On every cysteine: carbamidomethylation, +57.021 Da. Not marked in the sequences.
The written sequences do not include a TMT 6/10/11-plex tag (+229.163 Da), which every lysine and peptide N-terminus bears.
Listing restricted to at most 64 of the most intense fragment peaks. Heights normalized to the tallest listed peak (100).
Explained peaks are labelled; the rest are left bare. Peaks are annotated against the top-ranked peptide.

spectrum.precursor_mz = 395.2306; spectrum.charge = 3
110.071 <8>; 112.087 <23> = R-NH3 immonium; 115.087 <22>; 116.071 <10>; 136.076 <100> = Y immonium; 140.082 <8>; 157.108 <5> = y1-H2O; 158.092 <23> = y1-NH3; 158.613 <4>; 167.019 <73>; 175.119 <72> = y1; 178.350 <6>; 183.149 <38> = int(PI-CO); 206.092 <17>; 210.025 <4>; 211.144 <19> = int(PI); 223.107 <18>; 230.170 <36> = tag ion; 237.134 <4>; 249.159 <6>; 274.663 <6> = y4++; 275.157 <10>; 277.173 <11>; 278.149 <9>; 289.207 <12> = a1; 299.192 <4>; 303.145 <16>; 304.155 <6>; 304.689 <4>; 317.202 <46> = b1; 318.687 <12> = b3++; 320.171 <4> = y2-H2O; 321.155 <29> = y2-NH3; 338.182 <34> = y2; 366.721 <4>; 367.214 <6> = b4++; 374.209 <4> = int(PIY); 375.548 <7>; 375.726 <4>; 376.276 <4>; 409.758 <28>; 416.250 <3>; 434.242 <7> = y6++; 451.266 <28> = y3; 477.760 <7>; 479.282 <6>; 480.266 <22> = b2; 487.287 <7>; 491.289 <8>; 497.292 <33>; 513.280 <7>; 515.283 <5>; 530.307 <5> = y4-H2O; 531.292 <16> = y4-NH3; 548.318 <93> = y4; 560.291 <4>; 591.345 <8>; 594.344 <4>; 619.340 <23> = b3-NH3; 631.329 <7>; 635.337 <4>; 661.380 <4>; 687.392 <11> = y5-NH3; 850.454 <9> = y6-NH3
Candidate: SYRPIYR
Match confidence: confident
Modified residues: only the fixed ones
Theoretical neutral mass: 1182.6712 Da
Backbone bonds with an ion: 6 of 6
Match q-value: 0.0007
Cleavage: one end was not made by the enzyme

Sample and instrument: The study's record names Homo sapiens and Mus musculus. Cryo-pulverized tumors lysed in 8M urea, LysC/trypsin digested, TMT11 labelled, high-pH RP fractionated (96 to 25 fractions); Fe-NTA phosphopeptide enrichment; Easy-nLC 1200 with Orbitrap Fusion Lumos, HCD. Sample details: material: patient-derived xenograft tumor; clinical group: ER-positive breast cancer; fraction: 04. The protease here was trypsin. Precursor fragmentation: HCD.